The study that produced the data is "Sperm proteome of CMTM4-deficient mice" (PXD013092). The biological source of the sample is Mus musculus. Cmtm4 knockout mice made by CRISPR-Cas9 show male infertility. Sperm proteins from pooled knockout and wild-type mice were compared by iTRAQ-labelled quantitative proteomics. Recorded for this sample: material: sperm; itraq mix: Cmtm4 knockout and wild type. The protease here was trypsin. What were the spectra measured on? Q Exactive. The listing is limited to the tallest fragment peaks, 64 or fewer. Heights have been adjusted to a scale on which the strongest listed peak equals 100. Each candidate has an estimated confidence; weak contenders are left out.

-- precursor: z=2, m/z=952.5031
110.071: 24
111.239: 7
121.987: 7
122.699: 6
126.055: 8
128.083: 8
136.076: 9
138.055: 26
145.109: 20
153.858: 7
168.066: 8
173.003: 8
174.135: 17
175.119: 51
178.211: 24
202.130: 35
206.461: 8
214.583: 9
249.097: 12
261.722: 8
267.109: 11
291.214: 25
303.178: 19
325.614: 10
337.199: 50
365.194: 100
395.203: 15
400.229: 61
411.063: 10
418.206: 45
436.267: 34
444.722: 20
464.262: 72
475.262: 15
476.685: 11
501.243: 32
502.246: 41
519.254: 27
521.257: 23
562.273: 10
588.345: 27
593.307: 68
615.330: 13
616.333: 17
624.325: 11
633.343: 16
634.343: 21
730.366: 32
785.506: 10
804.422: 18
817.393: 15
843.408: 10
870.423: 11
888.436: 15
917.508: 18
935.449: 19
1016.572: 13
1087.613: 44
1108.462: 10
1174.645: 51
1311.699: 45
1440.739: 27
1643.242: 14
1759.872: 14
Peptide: [+144.1021]-GYVEHSAVLSELQATR 99%
Mods: an iTRAQ 4-plex tag on the N-terminus; Chemical formula: C80[13C]3H134N23[15N]O27; Calculated mass: 1902.9921 Da; Error: -0.3 ppm; Explained intensity: 58%; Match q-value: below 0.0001; Source protein: Coiled-coil domain-containing protein 40 (Ccdc40, Q8BI79); Position in protein: 650-665; Measured neutral mass: 1902.992 Da
Peak annotations:
mz,ion
110.071,H immonium
136.076,Y immonium
145.109,cleaved tag
174.135,a1
175.119,y1
202.130,b1
249.097,int. EH-18
267.109,int. EH
337.199,a2
365.194,b2
395.203,int. HSAV
436.267,a3
464.262,b3
475.262,y4
588.345,y5
593.307,b4
730.366,b5
804.422,y7
817.393,b6
870.423,b7-18
888.436,b7
917.508,y8
1016.572,y9
1087.613,y10
1174.645,y11
1311.699,y12
1440.739,y13